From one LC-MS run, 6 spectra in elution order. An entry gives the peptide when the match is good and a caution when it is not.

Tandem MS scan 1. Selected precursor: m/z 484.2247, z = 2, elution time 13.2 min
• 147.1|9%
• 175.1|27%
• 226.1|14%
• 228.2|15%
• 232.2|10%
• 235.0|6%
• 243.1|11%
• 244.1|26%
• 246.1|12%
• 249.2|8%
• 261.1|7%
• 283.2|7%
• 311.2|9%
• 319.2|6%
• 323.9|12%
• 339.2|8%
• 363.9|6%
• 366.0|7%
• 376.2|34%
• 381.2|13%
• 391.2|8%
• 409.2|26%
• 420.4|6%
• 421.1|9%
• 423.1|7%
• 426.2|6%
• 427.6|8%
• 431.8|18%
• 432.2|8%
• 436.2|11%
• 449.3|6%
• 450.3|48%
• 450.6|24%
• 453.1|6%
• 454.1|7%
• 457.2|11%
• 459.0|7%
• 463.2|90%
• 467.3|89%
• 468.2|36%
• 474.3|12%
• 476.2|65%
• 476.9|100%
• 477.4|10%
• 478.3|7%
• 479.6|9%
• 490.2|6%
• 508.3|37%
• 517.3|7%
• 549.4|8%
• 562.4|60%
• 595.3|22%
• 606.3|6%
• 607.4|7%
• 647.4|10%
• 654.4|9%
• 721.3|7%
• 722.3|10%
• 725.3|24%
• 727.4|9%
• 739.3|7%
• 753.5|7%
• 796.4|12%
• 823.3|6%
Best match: unidentified
Neutral mass: 966.435 Da

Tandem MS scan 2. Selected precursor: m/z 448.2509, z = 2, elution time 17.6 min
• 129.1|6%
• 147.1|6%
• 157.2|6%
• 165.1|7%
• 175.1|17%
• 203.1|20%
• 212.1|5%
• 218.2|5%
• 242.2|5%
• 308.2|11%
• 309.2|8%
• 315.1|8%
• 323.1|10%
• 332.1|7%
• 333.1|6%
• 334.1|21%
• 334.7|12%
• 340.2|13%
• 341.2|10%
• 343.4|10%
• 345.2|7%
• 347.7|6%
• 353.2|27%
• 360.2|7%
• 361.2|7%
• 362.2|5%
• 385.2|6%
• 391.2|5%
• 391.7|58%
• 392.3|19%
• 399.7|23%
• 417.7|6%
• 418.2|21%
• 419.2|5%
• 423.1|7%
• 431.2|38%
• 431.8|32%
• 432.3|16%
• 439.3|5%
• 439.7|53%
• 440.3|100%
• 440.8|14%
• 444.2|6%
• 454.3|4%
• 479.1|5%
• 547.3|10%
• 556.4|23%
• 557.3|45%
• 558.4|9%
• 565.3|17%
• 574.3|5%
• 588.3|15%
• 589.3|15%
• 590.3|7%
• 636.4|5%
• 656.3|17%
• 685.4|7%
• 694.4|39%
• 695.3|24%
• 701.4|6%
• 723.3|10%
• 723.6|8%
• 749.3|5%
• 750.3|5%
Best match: NPNNLPVK
Probability correct: 0.35
Other candidates: anything else (prob. 0.65)
Neutral mass: 894.487 Da
Marked peaks:
440.3: b4
439.7: parent-18^2
308.2: b3-18
343.4: y3
423.1: b4-17
129.1: y1-18
147.1: y1
749.3: b7
212.1: b2

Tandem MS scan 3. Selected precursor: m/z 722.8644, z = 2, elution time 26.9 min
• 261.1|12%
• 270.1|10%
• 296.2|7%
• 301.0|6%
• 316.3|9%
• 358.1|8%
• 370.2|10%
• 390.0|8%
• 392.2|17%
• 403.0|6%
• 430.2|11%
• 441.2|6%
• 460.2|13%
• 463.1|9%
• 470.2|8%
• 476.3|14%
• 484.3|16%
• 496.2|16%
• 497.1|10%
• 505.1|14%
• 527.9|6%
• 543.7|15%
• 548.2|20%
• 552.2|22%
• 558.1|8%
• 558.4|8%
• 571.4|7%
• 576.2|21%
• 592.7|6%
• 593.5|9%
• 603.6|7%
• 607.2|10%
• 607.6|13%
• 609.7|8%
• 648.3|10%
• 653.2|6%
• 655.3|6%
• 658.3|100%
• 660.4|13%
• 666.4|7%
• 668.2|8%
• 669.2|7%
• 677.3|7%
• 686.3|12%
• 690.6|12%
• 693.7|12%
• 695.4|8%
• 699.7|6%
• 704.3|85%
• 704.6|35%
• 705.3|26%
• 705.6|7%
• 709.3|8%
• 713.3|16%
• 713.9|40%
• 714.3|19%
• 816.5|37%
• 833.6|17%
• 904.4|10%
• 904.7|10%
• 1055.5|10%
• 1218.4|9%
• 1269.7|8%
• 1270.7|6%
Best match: LLDQAAEGEKEGGK
Probability correct: 0.95
Molecular formula: C60H101N17O24
Matched intensity: 29%
Protein match: RRM domain-containing protein (AB1Y20_023566, A0AB34JER4)
Neutral mass: 1443.714 Da
Order taken from the database: G8-K10, G12-K14
Marked peaks:
704.3: y7
713.9: parent-18^2
816.5: y8-17
552.2: y11^2
833.6: y8
261.1: y3
904.4: y9
1055.5: b10
1218.4: y12
390.0: y4
470.2: b4
666.4: y13^2

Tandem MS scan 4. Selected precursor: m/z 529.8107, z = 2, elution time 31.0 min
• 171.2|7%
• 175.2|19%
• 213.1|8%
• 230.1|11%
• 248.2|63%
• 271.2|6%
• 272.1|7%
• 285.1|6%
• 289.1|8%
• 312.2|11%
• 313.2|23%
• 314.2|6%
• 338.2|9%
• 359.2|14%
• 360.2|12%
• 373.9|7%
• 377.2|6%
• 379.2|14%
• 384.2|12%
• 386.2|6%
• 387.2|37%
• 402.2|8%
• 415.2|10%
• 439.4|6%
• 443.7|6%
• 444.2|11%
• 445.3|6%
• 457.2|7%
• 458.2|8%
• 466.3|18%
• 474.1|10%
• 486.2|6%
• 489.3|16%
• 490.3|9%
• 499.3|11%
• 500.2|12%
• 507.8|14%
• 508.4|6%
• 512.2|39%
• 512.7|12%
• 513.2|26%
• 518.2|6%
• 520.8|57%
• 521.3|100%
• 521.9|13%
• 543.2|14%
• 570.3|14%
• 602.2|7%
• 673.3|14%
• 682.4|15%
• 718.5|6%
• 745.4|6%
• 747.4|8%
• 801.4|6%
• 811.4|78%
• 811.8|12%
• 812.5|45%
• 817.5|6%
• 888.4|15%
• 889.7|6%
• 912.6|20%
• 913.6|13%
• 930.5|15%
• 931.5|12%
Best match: RTPTLLETK
Probability correct: 0.75
Other candidates: anything else (prob. 0.25)
Neutral mass: 1057.607 Da
Marked peaks:
521.3: parent-18^2
811.4: b7
248.2: y2
912.6: b8
682.4: b6
359.2: y3-18
913.6: b8 M+1
230.1: a2 or y2-18
338.2: b3-17
377.2: y3
801.4: y7
439.4: b4-17

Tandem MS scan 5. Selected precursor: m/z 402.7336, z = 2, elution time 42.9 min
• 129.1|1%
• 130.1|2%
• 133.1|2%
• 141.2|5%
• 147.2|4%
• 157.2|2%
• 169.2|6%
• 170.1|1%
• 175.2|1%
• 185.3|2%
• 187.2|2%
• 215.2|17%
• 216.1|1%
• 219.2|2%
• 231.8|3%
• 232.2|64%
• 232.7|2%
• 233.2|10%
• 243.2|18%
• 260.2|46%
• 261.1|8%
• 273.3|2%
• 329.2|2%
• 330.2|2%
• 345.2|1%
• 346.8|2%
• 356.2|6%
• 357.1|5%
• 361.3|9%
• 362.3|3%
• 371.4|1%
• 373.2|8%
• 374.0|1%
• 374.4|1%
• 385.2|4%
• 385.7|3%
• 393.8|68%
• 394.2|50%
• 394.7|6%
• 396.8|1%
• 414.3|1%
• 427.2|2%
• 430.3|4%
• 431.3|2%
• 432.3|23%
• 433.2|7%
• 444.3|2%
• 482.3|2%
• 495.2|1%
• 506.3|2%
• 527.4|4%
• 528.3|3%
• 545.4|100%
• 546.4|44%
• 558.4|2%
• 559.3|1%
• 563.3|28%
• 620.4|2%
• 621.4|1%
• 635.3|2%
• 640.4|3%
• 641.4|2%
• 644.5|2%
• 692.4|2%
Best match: C[Carbamidomethyl]VLATIK
Probability correct: 0.90
Molecular formula: C35H65N9O10S
Matched intensity: 65%
Neutral mass: 803.453 Da
Order taken from the database: T5-I6
Marked peaks:
545.4: y5
393.8: parent-18^2
232.2: a2
260.2: y2 or b2
546.4: y5 M+1
432.3: y4
243.2: y2-17
361.3: y3
373.2: b3
433.2: y4 M+1
147.2: y1
362.3: y3 M+1
640.4: b6-18
130.1: y1-17
644.5: y6
374.0: b3 M+1

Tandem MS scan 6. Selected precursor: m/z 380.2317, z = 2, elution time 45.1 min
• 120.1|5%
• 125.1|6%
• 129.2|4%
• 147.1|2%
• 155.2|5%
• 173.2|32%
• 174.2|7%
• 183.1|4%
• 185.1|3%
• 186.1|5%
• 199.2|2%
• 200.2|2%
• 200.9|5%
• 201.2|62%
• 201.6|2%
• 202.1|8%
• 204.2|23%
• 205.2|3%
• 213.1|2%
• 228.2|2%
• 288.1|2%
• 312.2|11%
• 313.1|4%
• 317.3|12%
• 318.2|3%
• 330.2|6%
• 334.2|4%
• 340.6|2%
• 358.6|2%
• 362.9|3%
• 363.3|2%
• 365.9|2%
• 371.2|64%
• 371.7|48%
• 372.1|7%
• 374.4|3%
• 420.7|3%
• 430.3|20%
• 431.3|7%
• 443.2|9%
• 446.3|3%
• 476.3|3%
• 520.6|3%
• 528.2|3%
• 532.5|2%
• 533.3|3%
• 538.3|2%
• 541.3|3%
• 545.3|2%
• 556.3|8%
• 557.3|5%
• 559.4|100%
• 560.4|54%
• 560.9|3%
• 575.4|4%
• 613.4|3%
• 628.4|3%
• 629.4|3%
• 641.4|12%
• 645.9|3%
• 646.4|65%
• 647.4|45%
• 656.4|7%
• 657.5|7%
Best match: LSELLGK
Probability correct: 0.95
Molecular formula: C34H62N8O11
Matched intensity: 59%
Neutral mass: 758.449 Da
Order taken from the database: none
Marked peaks:
559.4: y5
646.4: y6
371.2: parent-18^2
201.2: b2
173.2: a2
204.2: y2
430.3: y4
317.3: y3
312.2: b3-18
443.2: b4
556.3: b5
431.3: y4 M+1
330.2: b3
186.1: y2-18
183.1: b2-18
628.4: y6-18
613.4: b6
541.3: y5-18
147.1: y1
538.3: b5-18

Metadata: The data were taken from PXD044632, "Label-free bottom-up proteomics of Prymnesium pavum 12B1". The sample comes from Prymnesium parvum. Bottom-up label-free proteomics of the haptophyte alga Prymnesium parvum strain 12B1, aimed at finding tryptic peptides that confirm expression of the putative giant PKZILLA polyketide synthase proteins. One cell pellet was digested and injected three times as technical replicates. Sample details: strain: 12B1; material: lyophilized cell pellet; extract: tryptic peptides (urea/SDS lysate). Enzyme: trypsin. Peptides were fragmented with CID and the spectra were recorded on Orbitrap Fusion. Low-resolution MS/MS; allow 0.5 m/z on fragment masses.